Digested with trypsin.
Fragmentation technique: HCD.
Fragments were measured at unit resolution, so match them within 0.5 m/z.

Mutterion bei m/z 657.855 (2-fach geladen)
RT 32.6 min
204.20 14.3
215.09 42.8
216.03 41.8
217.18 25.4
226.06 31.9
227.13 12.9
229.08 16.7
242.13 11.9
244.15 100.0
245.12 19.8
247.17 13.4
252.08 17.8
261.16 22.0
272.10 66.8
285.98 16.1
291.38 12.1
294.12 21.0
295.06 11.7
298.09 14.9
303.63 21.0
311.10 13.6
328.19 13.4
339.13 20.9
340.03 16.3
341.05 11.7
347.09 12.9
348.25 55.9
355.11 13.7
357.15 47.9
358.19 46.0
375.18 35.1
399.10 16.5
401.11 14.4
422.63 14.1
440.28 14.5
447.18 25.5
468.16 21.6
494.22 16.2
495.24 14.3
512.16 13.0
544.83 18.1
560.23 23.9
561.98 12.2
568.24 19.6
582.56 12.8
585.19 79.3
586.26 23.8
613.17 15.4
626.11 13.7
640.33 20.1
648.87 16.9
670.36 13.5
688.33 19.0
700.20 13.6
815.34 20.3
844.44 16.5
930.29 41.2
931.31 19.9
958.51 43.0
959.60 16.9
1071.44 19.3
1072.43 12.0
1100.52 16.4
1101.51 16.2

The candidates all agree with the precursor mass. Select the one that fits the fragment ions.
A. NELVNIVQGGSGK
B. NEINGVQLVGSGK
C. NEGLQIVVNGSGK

Answer: B (NEINGVQLVGSGK).

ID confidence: 99%
Assignments:
y2 204.20
b2-H2O 226.06
b2 244.15
y3 291.38
b3-H2O 339.13
y4 348.25
b3 357.15
y5 447.18
y6 560.23
precursor-H2O^2 648.87
y7-H2O 670.36
y7 688.33
y9 844.44
y10 958.51
y10+i 959.60
y11 1071.44
y11+i 1072.43